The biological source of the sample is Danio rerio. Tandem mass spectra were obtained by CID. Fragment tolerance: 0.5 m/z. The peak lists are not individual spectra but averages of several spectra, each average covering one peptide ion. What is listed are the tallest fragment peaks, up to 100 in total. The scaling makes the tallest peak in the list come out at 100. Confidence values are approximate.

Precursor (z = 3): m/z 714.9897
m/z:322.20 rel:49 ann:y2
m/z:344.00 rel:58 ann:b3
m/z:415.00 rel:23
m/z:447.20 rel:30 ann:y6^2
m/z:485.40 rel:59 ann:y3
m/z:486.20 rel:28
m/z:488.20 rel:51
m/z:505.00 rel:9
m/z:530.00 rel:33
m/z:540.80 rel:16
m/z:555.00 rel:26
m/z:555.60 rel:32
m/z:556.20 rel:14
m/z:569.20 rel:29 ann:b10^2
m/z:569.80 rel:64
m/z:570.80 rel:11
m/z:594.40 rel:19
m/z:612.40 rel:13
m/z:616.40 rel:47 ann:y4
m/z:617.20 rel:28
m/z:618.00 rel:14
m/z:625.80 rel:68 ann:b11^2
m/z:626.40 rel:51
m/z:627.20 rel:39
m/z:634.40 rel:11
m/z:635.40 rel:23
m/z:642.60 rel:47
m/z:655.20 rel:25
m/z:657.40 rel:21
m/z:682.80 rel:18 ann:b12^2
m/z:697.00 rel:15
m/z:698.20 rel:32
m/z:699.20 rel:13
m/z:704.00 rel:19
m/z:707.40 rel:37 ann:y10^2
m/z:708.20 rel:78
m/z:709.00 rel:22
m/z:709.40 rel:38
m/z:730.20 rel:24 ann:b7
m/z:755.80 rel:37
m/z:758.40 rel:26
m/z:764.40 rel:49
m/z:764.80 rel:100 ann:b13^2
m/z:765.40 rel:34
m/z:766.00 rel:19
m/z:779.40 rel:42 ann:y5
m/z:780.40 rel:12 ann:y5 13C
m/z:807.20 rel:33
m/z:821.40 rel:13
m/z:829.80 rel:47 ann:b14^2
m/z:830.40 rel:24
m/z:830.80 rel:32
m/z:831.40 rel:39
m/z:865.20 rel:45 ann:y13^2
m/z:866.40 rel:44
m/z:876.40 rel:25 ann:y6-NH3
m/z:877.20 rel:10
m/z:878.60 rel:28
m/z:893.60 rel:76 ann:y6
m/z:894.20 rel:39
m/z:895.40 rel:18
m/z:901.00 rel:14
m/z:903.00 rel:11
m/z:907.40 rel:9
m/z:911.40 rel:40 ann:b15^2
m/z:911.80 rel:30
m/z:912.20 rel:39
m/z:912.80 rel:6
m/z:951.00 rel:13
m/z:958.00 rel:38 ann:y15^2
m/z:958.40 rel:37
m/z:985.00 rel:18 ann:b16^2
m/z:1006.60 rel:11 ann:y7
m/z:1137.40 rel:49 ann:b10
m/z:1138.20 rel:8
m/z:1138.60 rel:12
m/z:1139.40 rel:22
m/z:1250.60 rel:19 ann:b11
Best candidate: DLDADTVM(ox)M(ox)LINYMYFR, probability 99%
Theoretical neutral mass: 2141.9472 Da
Intensity explained: 39%
Bonds covered: 11 of 16